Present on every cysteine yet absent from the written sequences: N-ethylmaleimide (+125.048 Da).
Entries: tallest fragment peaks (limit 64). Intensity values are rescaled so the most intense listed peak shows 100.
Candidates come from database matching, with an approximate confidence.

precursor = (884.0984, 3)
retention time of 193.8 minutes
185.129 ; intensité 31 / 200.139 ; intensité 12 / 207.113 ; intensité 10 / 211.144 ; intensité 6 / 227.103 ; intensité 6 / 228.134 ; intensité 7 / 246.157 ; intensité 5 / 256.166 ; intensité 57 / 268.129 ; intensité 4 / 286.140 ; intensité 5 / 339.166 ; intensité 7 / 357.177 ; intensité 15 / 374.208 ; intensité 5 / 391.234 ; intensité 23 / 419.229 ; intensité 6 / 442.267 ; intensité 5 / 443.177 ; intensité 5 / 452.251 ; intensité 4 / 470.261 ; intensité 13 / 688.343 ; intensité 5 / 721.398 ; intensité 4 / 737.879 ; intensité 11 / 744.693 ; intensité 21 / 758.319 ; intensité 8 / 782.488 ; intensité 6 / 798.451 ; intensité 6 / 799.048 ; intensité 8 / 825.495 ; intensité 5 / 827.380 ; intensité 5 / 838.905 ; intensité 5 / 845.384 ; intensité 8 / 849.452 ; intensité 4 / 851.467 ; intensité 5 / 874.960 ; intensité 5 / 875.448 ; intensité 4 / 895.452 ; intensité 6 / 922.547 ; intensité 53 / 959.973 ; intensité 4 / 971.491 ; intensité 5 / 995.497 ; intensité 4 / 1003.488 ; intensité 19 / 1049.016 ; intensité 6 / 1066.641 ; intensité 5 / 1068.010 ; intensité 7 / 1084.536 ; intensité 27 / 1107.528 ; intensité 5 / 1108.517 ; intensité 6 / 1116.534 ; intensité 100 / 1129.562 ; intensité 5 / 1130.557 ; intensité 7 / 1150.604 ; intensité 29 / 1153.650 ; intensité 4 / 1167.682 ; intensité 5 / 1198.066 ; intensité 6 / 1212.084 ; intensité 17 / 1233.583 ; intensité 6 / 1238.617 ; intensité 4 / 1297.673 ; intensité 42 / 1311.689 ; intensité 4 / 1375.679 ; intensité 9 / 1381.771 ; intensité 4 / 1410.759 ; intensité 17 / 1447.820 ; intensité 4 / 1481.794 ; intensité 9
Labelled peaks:
m/z 185.129: b2
m/z 246.157: y2
m/z 256.166: b3
m/z 391.234: a4
m/z 419.229: b4
m/z 443.177: int PESE
m/z 688.343: y11++
m/z 721.398: y6
m/z 737.879: y12++
m/z 799.048: y20+++
m/z 838.905: y14++
m/z 849.452: y7
m/z 895.452: y15++
m/z 959.973: y16++
m/z 971.491: y17-CH4SO++
m/z 1003.488: y17++
m/z 1068.010: y18++
m/z 1084.536: y19-CH4SO++
m/z 1107.528: y19-H2O++
m/z 1116.534: y19++
m/z 1198.066: y20++
m/z 1233.583: y21++
m/z 1238.617: y10
m/z 1311.689: y11-CH4SO
m/z 1375.679: y11
m/z 1410.759: y12-CH4SO
Match: LAAYPESELSDVHEM(ox)LQNTFLAR
Est. probability: 99%
Modifications: oxidation on M15
Intensity explained: 51%
Backbone bonds with an ion: 14 of 22
Residues whose order the peaks leave open: L1-A2, S10-D11, E14-L16, N18-L21, A22-R23

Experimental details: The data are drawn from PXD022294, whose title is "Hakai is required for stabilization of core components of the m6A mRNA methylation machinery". Organism: Drosophila melanogaster. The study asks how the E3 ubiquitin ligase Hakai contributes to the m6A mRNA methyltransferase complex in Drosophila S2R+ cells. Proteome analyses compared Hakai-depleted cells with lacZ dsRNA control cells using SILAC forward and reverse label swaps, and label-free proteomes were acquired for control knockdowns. Sample conditions: strain: S2R+; material: cells; genotype: control knockdown (lacZ dsRNA). Proteins were proteolysed with trypsin. Setup: Q Exactive Plus, HCD.